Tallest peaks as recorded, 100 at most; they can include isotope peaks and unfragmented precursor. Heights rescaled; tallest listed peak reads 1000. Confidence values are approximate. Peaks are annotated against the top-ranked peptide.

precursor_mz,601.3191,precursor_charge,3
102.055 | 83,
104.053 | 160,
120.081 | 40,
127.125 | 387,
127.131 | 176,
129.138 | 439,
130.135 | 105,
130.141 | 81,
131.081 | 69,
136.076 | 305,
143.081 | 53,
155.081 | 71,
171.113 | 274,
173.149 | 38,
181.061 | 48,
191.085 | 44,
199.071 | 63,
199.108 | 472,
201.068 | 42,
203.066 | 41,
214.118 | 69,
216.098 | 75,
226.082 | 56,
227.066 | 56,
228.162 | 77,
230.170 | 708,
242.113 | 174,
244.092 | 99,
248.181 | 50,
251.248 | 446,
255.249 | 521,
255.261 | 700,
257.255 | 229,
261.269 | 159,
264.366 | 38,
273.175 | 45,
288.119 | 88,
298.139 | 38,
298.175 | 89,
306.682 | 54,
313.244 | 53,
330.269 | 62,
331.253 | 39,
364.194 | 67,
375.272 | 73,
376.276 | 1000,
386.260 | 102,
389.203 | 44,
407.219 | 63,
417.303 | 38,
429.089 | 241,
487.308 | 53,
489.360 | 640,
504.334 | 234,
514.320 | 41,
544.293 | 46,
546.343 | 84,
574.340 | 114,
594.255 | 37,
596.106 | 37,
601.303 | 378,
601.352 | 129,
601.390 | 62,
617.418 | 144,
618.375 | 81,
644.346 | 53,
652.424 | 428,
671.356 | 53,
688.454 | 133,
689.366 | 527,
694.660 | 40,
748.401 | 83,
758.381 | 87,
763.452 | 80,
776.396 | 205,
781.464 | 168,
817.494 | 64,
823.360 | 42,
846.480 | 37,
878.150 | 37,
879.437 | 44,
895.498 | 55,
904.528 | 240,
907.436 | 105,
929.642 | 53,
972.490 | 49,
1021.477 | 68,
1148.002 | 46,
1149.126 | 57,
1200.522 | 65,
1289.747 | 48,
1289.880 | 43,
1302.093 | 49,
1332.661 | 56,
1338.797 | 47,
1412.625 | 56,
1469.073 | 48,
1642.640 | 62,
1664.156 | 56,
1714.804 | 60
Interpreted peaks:
* 376.276 = y1
* 489.360 = y2
* 652.424 = y3
* 781.464 = y4
* 895.498 = y5
* 574.340 = b3
* 689.366 = b4
* 776.396 = b5
* 907.436 = b6
* 1021.477 = b7
* 763.452 = y4-H2O
* 671.356 = b4-H2O
* 758.381 = b5-H2O
* 417.303 = a2
* 546.343 = a3
* 748.401 = a5
* 879.437 = a6
* 102.055 = imm E
* 104.053 = imm M
* 136.076 = imm Y
* 230.170 = tag ion
* 127.125 = tag reporter
* 127.131 = tag reporter
* 129.138 = tag reporter
* 130.135 = tag reporter
* 130.141 = tag reporter
Possible identities:
  SK[TMT6plex]EDSMNEYIK[TMT6plex] - 0.99
Mods: a TMT 6/10/11-plex tag on K2 and a TMT 6/10/11-plex tag on K11; Observed mass: 1800.935 Da

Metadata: The sample was sourced from Cyprinodon variegatus. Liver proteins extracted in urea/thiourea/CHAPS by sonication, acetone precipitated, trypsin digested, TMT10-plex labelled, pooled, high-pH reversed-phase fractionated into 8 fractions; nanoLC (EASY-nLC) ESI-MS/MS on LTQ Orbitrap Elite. Protease for the digest: trypsin. Analysis was carried out on LTQ Orbitrap Elite.